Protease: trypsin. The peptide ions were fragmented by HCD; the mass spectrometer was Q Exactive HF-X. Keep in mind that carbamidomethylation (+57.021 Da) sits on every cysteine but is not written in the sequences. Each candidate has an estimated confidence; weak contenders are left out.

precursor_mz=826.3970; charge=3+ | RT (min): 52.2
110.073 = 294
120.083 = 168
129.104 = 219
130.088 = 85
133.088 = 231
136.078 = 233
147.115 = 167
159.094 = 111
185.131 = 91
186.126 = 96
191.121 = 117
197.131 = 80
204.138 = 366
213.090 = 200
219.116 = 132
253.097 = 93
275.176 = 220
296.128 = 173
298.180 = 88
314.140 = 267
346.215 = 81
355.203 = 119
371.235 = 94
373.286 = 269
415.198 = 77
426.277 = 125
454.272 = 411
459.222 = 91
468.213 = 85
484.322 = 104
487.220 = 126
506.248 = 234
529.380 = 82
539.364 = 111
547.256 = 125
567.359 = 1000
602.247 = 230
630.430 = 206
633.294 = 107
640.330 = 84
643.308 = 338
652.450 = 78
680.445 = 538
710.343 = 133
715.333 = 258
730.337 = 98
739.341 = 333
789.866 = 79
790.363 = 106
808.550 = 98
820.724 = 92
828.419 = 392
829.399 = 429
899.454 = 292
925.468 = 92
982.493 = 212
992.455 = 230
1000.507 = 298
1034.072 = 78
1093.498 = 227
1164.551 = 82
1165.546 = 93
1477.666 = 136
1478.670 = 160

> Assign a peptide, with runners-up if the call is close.
AFMHDLLATPDTATYWHCAAGK - 0.99

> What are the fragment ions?
110.073 [imm(H)], 120.083 [imm(F)], 129.104 [y1-H2O], 130.088 [y1-NH3], 136.078 [imm(Y)], 147.115 [y1], 159.094 [imm(W)], 185.131 [int LA], 186.126 [y2-H2O], 191.121 [a2], 204.138 [y2], 213.090 [int PD], 219.116 [b2], 253.097 [int HD], 275.176 [y3], 296.128 [int TPD-H2O], 314.140 [int TPD], 346.215 [y4], 415.198 [y7++], 459.222 [a4], 487.220 [b4], 506.248 [y5], 547.256 [y9++], 602.247 [b5], 633.294 [y11++], 643.308 [y6], 715.333 [b6], 730.337 [y13-H2O++], 739.341 [y13++], 789.866 [y14++], 790.363 [y14++ 13C], 820.724 [precursor-NH3+++], 828.419 [b7], 899.454 [b8], 982.493 [b9-H2O], 992.455 [y8], 1000.507 [b9], 1093.498 [y9], 1164.551 [y10], 1165.546 [y10 13C], 1477.666 [y13], 1478.670 [y13 13C]

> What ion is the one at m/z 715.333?
Ion: b6. m/z: 715.333. Corresponds to the first 6 residues (AFMHDL), charge 1+.